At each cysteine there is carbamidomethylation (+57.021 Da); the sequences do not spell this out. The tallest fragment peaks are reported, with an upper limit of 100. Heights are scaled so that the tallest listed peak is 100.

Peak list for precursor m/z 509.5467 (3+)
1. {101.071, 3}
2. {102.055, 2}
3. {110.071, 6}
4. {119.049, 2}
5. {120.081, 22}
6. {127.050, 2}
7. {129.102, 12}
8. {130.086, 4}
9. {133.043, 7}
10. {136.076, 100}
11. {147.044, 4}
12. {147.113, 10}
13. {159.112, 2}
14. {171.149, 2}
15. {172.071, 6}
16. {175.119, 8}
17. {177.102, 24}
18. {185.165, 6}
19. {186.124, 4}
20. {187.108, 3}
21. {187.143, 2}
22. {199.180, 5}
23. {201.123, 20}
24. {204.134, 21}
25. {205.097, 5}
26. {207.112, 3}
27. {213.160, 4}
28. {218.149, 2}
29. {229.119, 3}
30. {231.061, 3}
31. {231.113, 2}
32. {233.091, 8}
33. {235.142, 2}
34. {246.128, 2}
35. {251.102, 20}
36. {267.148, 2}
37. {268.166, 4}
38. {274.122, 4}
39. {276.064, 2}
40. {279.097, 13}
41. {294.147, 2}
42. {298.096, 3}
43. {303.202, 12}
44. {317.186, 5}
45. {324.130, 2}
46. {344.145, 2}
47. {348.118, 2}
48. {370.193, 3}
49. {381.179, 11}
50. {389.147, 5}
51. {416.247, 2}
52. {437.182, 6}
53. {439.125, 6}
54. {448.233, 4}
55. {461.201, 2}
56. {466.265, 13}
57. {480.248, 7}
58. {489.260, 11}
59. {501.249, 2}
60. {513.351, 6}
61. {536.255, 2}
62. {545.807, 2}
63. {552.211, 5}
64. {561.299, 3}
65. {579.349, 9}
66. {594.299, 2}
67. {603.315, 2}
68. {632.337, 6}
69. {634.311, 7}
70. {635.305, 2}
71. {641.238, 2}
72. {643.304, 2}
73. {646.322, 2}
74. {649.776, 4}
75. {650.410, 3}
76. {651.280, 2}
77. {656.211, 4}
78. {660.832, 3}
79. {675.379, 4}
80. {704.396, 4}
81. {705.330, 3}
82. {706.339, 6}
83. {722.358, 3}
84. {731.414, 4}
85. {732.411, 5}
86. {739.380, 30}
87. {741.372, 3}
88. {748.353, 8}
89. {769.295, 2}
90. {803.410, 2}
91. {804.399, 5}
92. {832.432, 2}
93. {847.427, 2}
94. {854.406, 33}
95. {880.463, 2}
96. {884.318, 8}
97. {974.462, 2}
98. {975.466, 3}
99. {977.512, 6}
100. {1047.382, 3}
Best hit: DICHDAGDYVSM[Oxidation]K
Confidence: very high, 99%
Modifications: oxidation on M12
Chemical formula: C62H95N17O24S2
Theoretical neutral mass: 1525.6177 Da
Precursor error: +0.4 ppm
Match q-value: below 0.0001
Fragment ions: 136.076 [imm Y], 201.123 [a2], 129.102 [y1-H2O], 381.179 [y3], 147.113 [y1], 884.318 [b8], 133.043 [imm C(cam)], 480.248 [y4], 110.071 [imm H], 389.147 [b3], 130.086 [y1-NH3], 229.119 [b2], 1047.382 [b9], 643.304 [y5], 416.247 [y4-CH4SO], 641.238 [b5], 769.295 [b7], 294.147 [y2], 324.130 [internal HDA]
Likely co-fragmented peptide: YDCLYVGK (2+), giving 204.134 [y2], 279.097 [b2], 303.202 [y3], 439.125 [b3], 466.265 [y4], 552.211 [b4], 579.349 [y5], 739.380 [y6], 854.406 [y7]

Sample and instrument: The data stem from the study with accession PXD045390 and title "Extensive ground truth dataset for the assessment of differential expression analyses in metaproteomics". A ground-truth metaproteomics dataset built to benchmark statistical methods for differential protein abundance. Six microbes were grown in biological quadruplicate under one or two conditions (temperature, light, medium, or closely related strains) and their peptides were mixed at defined ratios into three background matrices (mouse feces, sterile corn root, gnotobiotic mouse feces), giving 13 mixes of different complexity in quadruplicate; pure cultures were also measured. Proteolysis was carried out with trypsin. The instrument was Orbitrap Exploris 480, and the fragmentation method was HCD.